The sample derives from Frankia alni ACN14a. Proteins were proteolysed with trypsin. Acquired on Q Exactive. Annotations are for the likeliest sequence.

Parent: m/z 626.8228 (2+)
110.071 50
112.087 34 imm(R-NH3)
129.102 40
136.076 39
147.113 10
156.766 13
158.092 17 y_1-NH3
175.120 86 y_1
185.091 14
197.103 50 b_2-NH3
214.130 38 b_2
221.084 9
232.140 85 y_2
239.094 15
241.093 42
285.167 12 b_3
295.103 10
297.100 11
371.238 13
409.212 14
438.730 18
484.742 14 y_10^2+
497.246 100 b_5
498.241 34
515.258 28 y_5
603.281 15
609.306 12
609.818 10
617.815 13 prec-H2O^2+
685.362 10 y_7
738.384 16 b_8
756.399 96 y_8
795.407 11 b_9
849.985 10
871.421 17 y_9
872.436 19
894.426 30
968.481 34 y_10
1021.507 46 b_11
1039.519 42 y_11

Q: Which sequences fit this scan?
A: GRAPDAGIGPEGR, firm

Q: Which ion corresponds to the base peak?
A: That peak, m/z 497.246, is b_5: the first 5 residues (GRAPD), charge 1+.

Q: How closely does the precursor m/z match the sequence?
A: theoretical_mz=626.8233; error=-0.8 ppm.